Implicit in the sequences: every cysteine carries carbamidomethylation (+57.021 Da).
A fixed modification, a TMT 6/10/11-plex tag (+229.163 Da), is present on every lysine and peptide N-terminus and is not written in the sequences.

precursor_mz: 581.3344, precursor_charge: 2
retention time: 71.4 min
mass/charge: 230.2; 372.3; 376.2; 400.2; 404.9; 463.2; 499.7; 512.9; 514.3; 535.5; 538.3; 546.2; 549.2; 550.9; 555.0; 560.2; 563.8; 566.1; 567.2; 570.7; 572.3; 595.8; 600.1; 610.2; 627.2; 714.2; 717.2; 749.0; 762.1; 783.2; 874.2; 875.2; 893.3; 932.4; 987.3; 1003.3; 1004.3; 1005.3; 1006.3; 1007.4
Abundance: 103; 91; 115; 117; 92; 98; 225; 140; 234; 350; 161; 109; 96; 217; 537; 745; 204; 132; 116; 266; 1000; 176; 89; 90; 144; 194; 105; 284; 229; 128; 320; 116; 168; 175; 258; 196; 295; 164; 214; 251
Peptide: GINLSCIR
Confidence: 0.99
Mods: only the fixed ones
Share of listed intensity explained: 30%
Backbone bonds with an ion: 6 of 7
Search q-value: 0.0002
Source protein: Disco-interacting protein 2 homolog B (Dip2b, Q3UH60)
Taxon: Mus musculus
Neutral mass: 1160.654 Da
Stretches of unproven order: G1-I2
Fragment assignments:
762.1 y6
400.2 b2
514.3 b3
627.2 b4
714.2 b5
874.2 b6
987.3 b7
610.2 b4-NH3
572.3 parent-H2O++

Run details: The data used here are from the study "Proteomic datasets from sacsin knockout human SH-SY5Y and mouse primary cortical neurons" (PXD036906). The sample was prepared from Mus musculus. Digested with trypsin. Precursors were fragmented using CID. The fragment scans are low resolution (about ±0.5 m/z).